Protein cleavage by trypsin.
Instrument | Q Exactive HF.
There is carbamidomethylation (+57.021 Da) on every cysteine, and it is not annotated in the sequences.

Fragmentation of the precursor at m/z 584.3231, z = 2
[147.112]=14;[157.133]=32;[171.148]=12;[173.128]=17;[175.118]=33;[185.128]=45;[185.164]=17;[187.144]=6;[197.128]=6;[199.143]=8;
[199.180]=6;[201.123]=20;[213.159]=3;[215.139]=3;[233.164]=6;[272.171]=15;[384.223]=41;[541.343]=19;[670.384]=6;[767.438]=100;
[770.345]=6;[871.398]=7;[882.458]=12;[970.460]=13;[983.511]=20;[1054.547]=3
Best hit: LATDPEGLVPR
Confidence in the match: 99%
Modified residues: none | Elemental formula: C51H86N14O17 | Bond coverage: 8 of 10 | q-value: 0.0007 | Neutral mass: 1166.632 Da | Residues whose order the peaks leave open: G7-V9
Fragment matches: 157.133 is a2 | 175.118 is y1 | 185.128 is b2 | 185.164 is int. LV-CO | 197.128 is int. VP | 213.159 is int. LV | 272.171 is y2 | 384.223 is y7++ | 541.343 is y5 | 670.384 is y6 | 767.438 is y7 | 882.458 is y8 | 983.511 is y9 | 1054.547 is y10